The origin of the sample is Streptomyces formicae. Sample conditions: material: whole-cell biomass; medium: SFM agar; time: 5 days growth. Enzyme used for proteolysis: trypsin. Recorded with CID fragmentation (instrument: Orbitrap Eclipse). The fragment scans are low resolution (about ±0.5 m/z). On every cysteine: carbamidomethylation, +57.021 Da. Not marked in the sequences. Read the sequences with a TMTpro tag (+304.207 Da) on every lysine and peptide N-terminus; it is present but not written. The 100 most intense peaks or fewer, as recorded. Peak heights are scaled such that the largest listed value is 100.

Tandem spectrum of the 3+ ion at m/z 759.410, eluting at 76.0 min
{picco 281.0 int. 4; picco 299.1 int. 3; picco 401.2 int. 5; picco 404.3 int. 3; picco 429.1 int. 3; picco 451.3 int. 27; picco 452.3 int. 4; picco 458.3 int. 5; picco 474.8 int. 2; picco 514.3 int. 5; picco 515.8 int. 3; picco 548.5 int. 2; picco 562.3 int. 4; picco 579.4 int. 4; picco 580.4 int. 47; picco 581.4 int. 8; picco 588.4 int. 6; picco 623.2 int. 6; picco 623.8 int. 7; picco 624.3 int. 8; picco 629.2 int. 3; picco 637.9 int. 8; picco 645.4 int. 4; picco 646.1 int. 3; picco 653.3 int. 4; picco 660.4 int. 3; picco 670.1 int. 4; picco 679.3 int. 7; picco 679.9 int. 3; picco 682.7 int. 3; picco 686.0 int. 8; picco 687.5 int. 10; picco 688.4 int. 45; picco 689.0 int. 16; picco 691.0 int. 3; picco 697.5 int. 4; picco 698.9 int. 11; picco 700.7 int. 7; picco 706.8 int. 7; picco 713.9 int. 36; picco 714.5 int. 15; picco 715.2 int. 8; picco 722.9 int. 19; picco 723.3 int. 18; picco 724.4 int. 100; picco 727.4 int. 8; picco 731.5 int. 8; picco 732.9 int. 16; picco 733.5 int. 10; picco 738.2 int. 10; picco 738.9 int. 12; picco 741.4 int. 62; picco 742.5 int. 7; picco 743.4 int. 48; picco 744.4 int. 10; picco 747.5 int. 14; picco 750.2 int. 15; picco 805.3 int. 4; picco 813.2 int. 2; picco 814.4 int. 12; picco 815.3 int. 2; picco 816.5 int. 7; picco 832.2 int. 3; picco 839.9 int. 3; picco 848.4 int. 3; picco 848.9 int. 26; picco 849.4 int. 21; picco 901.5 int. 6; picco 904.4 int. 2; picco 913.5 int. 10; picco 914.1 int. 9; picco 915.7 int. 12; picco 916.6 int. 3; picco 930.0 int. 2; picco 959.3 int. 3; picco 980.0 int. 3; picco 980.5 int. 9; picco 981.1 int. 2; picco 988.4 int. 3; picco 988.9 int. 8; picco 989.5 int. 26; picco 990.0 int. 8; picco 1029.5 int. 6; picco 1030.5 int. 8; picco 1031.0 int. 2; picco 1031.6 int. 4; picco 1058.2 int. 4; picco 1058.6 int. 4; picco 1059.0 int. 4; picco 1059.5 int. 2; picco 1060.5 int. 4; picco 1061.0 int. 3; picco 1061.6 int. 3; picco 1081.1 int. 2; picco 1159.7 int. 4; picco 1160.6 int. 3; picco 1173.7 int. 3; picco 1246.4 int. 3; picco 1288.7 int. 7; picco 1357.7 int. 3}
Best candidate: VAIVEVDEDTSAYEK
Est. probability: 99%
Formula: C88[13C]14H164N18[15N]4O35
Explained intensity: 35%
Backbone bonds with an ion: 13 of 14
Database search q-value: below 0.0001
Protein: Sulfurtransferase (KY5_3789c, A0A291QBE7)
Position in protein: 22-36
Organism: Streptomyces formicae
Observed mass: 2275.208 Da
Annotation: 404.3 (b1+), 451.3 (y1+), 452.3 (y1+ M+1), 515.8 (b7++), 562.3 (y2-H2O+), 580.4 (y2+), 581.4 (y2+ M+1), 588.4 (b3+), 624.3 (y8++), 637.9 (b9++), 687.5 (b4+), 688.4 (b10++), 723.3 (b11-H2O++ or b11-NH3++), 743.4 (y3+), 744.4 (y3+ M+1), 814.4 (y4+), 815.3 (y4+ M+1), 816.5 (b5+), 848.9 (b13++), 913.5 (b14++), 915.7 (b6+), 916.6 (b6+ M+1), 1030.5 (b7+), 1159.7 (b8+), 1160.6 (b8+ M+1), 1357.7 (b10-H2O+)